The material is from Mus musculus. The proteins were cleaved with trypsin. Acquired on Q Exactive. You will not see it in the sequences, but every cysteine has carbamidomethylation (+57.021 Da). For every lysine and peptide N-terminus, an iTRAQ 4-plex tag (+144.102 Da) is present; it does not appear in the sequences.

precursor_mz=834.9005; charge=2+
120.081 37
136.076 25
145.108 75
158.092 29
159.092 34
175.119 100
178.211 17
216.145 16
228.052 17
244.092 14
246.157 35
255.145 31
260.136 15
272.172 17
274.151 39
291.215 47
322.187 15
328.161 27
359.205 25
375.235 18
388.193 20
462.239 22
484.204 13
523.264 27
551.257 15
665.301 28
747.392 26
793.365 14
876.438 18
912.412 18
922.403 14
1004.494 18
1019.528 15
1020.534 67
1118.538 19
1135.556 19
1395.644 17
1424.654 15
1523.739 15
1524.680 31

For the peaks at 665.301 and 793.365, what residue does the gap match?
Here the gap is 128.064, a match for glutamine (Q) with its residue mass of 128.059.

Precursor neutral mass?
The calculation (m/z − 1.00728) × 2 returns 1667.786 Da.

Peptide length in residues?
Residues: 11.

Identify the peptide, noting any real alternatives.
ENYNQEWWSLR
Posterior probability: 99%

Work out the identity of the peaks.
136.08 = imm. Y | 145.11 = intact tag | 158.09 = y1-NH3 | 159.09 = imm. W | 175.12 = y1 | 246.16 = a1 | 274.15 = b1 | 375.24 = y3 | 388.19 = b2 | 523.26 = a3 | 551.26 = b3 | 665.30 = b4 | 747.39 = y5 | 793.37 = b5 | 876.44 = y6 | 922.40 = b6 | 1004.49 = y7 | 1118.54 = y8 | 1395.64 = y10

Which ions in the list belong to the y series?
y1, y3, y5, y6, y7, y8 and y10.

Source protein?
Angiotensin-converting enzyme (Ace, P09470), residues 1089 to 1099.

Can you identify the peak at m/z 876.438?
The peak at m/z 876.438 belongs to y6, i.e. the last 6 residues (EWWSLR), charge 1+.

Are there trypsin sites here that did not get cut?
Missed cleavages: none.